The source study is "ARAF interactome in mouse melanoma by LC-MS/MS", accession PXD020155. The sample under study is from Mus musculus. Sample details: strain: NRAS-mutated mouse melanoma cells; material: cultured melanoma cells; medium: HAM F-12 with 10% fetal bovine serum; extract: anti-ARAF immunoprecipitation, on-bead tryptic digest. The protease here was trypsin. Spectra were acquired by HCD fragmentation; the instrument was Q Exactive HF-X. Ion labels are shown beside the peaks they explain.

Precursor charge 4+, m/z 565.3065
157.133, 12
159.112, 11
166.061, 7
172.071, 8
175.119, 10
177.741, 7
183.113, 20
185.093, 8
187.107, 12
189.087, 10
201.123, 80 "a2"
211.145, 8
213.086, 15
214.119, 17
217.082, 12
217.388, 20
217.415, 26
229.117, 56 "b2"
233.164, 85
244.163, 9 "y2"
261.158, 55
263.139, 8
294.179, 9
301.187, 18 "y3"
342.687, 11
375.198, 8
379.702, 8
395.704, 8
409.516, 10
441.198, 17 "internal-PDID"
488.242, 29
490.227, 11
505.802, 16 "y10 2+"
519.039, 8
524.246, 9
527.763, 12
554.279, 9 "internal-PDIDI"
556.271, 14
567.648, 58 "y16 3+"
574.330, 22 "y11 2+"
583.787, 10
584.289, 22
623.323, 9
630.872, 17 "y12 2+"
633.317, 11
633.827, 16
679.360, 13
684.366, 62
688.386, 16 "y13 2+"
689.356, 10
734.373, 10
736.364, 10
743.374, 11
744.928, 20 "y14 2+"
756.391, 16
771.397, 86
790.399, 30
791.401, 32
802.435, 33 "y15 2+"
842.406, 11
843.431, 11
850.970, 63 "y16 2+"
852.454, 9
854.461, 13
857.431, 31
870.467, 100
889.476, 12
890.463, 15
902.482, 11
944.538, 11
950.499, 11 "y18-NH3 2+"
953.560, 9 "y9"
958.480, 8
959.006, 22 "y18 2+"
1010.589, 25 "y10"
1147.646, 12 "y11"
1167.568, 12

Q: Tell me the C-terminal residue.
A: Lysine (K).

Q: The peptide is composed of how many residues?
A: Peptide length = 21 residues.

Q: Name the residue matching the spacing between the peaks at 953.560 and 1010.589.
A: Gap: 57.029 | Match: glycine (G) | Residue mass: 57.021

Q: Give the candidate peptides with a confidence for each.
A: LDIDTPDIDIHGPEGKLKGPK
Estimated probability: 99%
Likely also present: VAGHSLGYGFVNYVTAKDAER (4+, m/z 564.29): 175.119 is y1; 375.198 is y3; 490.227 is y4; 689.356 is y6; 790.399 is y7; 889.476 is y8